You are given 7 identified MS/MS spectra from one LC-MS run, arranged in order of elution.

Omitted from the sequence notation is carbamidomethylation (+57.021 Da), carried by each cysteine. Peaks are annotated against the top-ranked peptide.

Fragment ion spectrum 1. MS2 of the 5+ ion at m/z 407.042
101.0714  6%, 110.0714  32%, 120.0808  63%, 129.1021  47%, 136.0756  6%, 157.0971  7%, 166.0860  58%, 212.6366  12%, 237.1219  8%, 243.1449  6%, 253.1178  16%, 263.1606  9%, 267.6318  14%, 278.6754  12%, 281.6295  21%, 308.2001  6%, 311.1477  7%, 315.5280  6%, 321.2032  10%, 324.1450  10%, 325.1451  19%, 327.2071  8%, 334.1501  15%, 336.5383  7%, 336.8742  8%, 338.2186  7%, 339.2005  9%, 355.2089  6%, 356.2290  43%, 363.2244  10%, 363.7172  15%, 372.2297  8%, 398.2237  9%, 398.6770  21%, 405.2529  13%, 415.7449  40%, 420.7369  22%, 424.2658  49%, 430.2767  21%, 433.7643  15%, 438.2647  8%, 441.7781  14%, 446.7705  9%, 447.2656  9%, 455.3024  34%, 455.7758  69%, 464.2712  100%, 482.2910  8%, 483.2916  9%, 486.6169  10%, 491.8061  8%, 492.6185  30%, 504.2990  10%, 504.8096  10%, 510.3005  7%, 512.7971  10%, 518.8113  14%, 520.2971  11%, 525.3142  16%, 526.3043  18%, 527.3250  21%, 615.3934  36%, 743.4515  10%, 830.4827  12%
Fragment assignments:
| m/z | ion |
|---|---|
| 101.0714 | immonium Q |
| 243.1449 | b2 |
| 278.6754 | b5++ |
| 308.2001 | y6++ |
| 336.5383 | b9+++ |
| 336.8742 | b9+++ isotope |
| 338.2186 | b3-H2O |
| 339.2005 | b3-NH3 |
| 355.2089 | int TPR |
| 356.2290 | b3 |
| 363.7172 | y7-NH3++ |
| 372.2297 | y7++ |
| 405.2529 | b7++ |
| 415.7449 | y8++ |
| 430.2767 | y4 |
| 446.7705 | b8-H2O++ |
| 447.2656 | b8-NH3++ |
| 455.7758 | b8++ |
| 464.2712 | y9++ |
| 492.6185 | y14+++ |
| 504.2990 | b9++ |
| 512.7971 | y10++ |
| 526.3043 | y15+++ |
| 615.3934 | y6 |
| 743.4515 | y7 |
| 830.4827 | y8 |
Top candidate: KNIVTPRTPPPSQGKGR[Dimethyl]GL, 85%

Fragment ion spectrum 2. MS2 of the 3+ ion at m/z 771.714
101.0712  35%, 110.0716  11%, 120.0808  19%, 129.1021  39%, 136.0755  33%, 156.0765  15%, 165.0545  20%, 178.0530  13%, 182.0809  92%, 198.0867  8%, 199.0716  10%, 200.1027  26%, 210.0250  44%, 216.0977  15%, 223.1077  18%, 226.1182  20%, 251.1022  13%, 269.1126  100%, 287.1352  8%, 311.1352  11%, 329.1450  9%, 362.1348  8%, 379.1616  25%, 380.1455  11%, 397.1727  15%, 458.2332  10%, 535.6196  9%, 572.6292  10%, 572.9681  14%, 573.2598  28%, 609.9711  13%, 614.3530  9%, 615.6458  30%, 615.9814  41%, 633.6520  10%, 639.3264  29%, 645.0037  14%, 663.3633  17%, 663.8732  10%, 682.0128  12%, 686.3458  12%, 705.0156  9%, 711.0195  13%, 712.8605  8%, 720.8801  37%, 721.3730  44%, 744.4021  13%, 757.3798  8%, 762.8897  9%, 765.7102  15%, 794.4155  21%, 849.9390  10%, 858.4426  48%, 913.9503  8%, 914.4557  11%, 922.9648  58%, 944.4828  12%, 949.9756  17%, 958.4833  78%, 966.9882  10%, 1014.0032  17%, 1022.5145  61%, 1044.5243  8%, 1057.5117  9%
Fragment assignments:
| m/z | ion |
|---|---|
| 101.0712 | immonium Q |
| 120.0808 | immonium F |
| 136.0755 | immonium Y |
| 182.0809 | y1 |
| 198.0867 | int QS-H2O |
| 200.1027 | int AQ |
| 216.0977 | int QS |
| 251.1022 | y2-H2O |
| 269.1126 | y2 |
| 287.1352 | b6++ |
| 311.1352 | int QEA-H2O |
| 329.1450 | int QEA |
| 379.1616 | y3-H2O |
| 380.1455 | y3-NH3 |
| 397.1727 | y3 |
| 458.2332 | b5 |
| 573.2598 | b6 |
| 663.3633 | b13++ |
| 686.3458 | b7 |
| 720.8801 | b14++ |
| 757.3798 | b8 |
| 765.7102 | p-NH3+++ |
| 794.4155 | b15++ |
| 849.9390 | b16-NH3++ |
| 858.4426 | b16++ |
| 913.9503 | b17-H2O++ |
| 914.4557 | b17-NH3++ |
| 922.9648 | b17++ |
| 949.9756 | b18-NH3++ |
| 958.4833 | b18++ |
| 1014.0032 | b19-NH3++ |
| 1022.5145 | b19++ |
| 1057.5117 | b20-NH3++ |
Top candidate: SGNKADLANKRAVDFQEAQSY selected as M+1, 99%

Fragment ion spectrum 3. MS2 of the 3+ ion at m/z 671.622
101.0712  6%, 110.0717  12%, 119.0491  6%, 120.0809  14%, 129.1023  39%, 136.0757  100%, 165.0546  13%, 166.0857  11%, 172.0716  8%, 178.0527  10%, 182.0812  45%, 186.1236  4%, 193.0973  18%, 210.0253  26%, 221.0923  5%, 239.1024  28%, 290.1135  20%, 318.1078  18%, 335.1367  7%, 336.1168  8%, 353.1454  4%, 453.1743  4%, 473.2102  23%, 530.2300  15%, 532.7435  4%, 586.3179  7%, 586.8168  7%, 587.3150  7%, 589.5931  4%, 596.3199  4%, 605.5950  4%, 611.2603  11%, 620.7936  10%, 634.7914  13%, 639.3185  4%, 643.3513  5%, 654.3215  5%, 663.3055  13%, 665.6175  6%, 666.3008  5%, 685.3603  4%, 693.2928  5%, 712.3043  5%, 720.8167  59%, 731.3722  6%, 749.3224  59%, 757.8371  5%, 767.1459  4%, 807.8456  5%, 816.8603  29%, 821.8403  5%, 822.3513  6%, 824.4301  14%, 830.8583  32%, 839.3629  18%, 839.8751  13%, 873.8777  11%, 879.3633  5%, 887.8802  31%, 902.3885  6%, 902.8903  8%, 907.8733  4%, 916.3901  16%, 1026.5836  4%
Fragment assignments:
| m/z | ion |
|---|---|
| 120.0809 | immonium F |
| 136.0757 | immonium Y |
| 172.0716 | int NG |
| 182.0812 | y1 |
| 221.0923 | y2-H2O |
| 239.1024 | y2 |
| 335.1367 | y3-H2O |
| 336.1168 | y3-NH3 |
| 353.1454 | y3 |
| 473.2102 | b5 |
| 530.2300 | b6 |
| 532.7435 | b11++ |
| 634.7914 | b13++ |
| 663.3055 | b14++ |
| 665.6175 | p-H2O+++ |
| 693.2928 | b7 |
| 712.3043 | b15-NH3++ |
| 720.8167 | b15++ |
| 749.3224 | b16++ |
| 822.3513 | b17-NH3++ |
| 830.8583 | b17++ |
| 879.3633 | b18-NH3++ |
| 887.8802 | b18++ |
| 907.8733 | b19-NH3++ |
| 916.3901 | b19++ |
Top candidate: RGGSDGYGSGR[Methyl]GFGDGYNGY, 85%

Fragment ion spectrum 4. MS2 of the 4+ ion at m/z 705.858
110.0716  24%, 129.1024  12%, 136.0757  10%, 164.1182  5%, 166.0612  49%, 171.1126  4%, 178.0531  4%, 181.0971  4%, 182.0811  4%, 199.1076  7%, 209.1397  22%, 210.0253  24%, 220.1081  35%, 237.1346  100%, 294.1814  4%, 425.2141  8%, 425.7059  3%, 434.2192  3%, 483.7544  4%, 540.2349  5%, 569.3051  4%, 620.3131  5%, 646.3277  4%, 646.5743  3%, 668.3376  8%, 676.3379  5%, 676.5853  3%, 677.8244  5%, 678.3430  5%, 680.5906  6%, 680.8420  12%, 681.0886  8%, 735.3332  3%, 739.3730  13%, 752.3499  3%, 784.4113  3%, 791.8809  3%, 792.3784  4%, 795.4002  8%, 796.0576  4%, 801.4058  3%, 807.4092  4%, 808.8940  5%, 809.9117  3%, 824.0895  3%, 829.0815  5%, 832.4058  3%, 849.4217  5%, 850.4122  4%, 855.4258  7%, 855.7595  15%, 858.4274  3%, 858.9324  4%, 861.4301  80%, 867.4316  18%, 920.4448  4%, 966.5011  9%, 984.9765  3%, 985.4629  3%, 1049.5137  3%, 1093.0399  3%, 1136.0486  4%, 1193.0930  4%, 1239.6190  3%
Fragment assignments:
| m/z | ion |
|---|---|
| 110.0716 | immonium H |
| 136.0757 | immonium Y |
| 171.1126 | int PT-CO |
| 181.0971 | int PT-H2O |
| 182.0811 | y1 |
| 199.1076 | int PT |
| 209.1397 | a2 |
| 237.1346 | b2 |
| 425.2141 | y3 |
| 425.7059 | y7-NH3++ |
| 434.2192 | y7++ |
| 483.7544 | y8++ |
| 620.3131 | y10++ |
| 646.3277 | y22++++ |
| 646.5743 | y22++++ isotope |
| 668.3376 | y5 |
| 677.8244 | y11++ |
| 680.5906 | y23++++ |
| 680.8420 | y23++++ isotope |
| 681.0886 | y23++++ 2nd isotope |
| 735.3332 | y12++ |
| 739.3730 | y6 |
| 791.8809 | y13++ |
| 792.3784 | y13++ isotope |
| 795.4002 | y20+++ |
| 829.0815 | y21+++ |
| 849.4217 | y7-H2O |
| 850.4122 | y7-NH3 |
| 861.4301 | y22+++ |
| 867.4316 | y7 |
| 920.4448 | y15++ |
| 966.5011 | y8 |
| 984.9765 | y16++ |
| 1136.0486 | y19++ |
| 1239.6190 | y10 |
Top candidate: VHPTLSSKEKEIDDCLVQAKDRSY selected as M+2, 99%

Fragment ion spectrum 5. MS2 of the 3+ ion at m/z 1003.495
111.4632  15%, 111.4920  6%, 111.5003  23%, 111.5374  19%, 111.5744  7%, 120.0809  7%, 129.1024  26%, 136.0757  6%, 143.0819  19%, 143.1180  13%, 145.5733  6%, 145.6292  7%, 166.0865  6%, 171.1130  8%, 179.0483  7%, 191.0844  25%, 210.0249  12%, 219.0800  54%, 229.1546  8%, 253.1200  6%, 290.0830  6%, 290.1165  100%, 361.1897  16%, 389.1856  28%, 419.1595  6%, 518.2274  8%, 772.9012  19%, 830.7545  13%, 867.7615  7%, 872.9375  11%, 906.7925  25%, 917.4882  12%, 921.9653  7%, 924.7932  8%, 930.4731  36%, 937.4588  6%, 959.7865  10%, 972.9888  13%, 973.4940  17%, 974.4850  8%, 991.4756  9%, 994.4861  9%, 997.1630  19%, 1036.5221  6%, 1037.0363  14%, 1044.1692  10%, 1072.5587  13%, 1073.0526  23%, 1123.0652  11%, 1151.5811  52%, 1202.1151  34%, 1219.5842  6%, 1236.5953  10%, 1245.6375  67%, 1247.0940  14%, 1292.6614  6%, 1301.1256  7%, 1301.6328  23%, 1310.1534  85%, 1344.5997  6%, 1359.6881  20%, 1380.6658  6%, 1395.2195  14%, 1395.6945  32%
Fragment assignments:
| m/z | ion |
|---|---|
| 143.0819 | int AA |
| 143.1180 | int AV-CO |
| 171.1130 | int AV |
| 191.0844 | a2 |
| 219.0800 | b2 |
| 290.1165 | b3 |
| 361.1897 | a4 |
| 389.1856 | b4 |
| 518.2274 | b5 |
| 772.9012 | y15++ |
| 872.9375 | y17++ |
| 906.7925 | y27+++ |
| 930.4731 | y28+++ |
| 937.4588 | y18++ |
| 972.9888 | y19++ |
| 973.4940 | y19++ isotope |
| 997.1630 | p-H2O+++ |
| 1037.0363 | y20++ |
| 1072.5587 | y21++ |
| 1073.0526 | y21++ isotope |
| 1123.0652 | y22++ |
| 1151.5811 | y23++ |
| 1202.1151 | y24++ |
| 1236.5953 | y25-H2O++ |
| 1245.6375 | y25++ |
| 1301.1256 | y26-H2O++ |
| 1301.6328 | y26-NH3++ |
| 1310.1534 | y26++ |
| 1359.6881 | y27++ |
| 1380.6658 | b28-NH3++ |
| 1395.2195 | y28++ |
Top candidate: SMAVESTGTAKAEAESRAEAARIEGEGSVL selected as M+1, 90%

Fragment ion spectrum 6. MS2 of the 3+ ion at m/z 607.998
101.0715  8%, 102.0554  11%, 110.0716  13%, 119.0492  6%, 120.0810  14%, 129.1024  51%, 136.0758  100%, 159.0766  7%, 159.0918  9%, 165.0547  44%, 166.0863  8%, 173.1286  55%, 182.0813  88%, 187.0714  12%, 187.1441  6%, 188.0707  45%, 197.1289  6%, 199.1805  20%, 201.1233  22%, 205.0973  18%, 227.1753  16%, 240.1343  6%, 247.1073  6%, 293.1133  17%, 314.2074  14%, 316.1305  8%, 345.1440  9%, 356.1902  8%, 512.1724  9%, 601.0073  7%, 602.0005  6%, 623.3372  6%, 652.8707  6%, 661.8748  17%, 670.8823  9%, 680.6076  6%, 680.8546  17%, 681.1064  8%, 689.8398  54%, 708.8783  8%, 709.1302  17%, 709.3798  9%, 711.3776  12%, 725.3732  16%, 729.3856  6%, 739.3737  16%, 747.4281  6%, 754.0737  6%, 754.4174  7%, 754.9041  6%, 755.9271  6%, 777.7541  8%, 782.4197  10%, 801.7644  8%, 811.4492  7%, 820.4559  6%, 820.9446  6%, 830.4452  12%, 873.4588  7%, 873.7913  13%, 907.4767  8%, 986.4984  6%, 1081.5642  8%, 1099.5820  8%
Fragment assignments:
| m/z | ion |
|---|---|
| 101.0715 | immonium Q |
| 102.0554 | a1 |
| 136.0758 | immonium Y |
| 182.0813 | y1 |
| 240.1343 | b2-H2O |
| 293.1133 | y2-H2O |
| 356.1902 | b6-H2O++ |
| 661.8748 | b11-H2O++ |
| 670.8823 | b11++ |
| 711.3776 | b6-H2O |
| 729.3856 | b6 |
| 747.4281 | b13-NH3++ |
| 755.9271 | b13++ |
| 782.4197 | y13++ |
| 811.4492 | b14-H2O++ |
| 820.4559 | b14++ |
| 986.4984 | b8 |
| 1081.5642 | b9-H2O |
| 1099.5820 | b9 |
Top candidate: EKSRLDQELKLIGEY selected as M+1, 99%

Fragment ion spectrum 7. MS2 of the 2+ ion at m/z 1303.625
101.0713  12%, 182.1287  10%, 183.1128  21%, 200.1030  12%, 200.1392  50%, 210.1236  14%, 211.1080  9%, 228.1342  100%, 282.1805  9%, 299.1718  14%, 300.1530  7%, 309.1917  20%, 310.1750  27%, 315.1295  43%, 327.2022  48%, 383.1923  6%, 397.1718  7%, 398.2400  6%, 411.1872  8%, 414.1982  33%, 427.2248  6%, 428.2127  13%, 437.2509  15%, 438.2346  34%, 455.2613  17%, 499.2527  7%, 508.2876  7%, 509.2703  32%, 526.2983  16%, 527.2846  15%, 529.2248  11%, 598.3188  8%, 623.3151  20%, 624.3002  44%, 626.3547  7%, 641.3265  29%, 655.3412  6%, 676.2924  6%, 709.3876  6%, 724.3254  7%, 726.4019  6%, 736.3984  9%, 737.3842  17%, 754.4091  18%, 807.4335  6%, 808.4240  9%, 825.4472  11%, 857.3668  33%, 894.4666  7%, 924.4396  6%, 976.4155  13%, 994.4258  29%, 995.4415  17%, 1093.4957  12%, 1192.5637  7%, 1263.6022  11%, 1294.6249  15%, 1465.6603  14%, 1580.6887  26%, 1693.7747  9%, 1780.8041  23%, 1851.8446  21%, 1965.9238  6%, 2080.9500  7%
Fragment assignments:
| m/z | ion |
|---|---|
| 101.0713 | a1 |
| 200.1030 | int QA |
| 200.1392 | a2 |
| 210.1236 | b2-H2O |
| 211.1080 | b2-NH3 |
| 228.1342 | b2 |
| 299.1718 | int VQA |
| 300.1530 | int ADI |
| 309.1917 | b3-H2O |
| 310.1750 | b3-NH3 |
| 315.1295 | int QAD |
| 327.2022 | b3 |
| 398.2400 | int VVQA |
| 414.1982 | int VQAD |
| 428.2127 | int QADI |
| 437.2509 | b4-H2O |
| 438.2346 | b4-NH3 |
| 455.2613 | b4 |
| 508.2876 | b5-H2O |
| 509.2703 | b5-NH3 |
| 526.2983 | b5 |
| 529.2248 | int PTNTD |
| 623.3151 | b6-H2O |
| 624.3002 | b6-NH3 |
| 641.3265 | b6 |
| 676.2924 | int PTNTDF |
| 724.3254 | y13-H2O++ |
| 736.3984 | b7-H2O |
| 737.3842 | b7-NH3 |
| 754.4091 | b7 |
| 807.4335 | b8-H2O |
| 808.4240 | b8-NH3 |
| 825.4472 | b8 |
| 857.3668 | y7 |
| 894.4666 | b9-H2O |
| 976.4155 | y8-H2O |
| 994.4258 | y8 |
| 1093.4957 | y9 |
| 1192.5637 | y10 |
| 1263.6022 | y11 |
| 1465.6603 | y13 |
| 1580.6887 | y14 |
| 1693.7747 | y15 |
| 1780.8041 | y16 |
| 1851.8446 | y17 |
Top candidate: QVVQADIASIDSDAVVHPTNTDFY selected as M+1, 99%

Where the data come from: The specimen is from Homo sapiens. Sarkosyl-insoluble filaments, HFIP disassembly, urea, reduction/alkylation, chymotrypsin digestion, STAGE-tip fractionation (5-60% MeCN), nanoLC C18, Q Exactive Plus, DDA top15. Conditions of this sample: material: prefrontal cortex, sarkosyl-insoluble filament extract; clinical group: FTLD-TDP type C; extract: sarkosyl-insoluble, chymotrypsin digest; fraction: 3. Peptides were generated by digestion with chymotrypsin. Spectra were recorded on Q Exactive Plus using HCD fragmentation.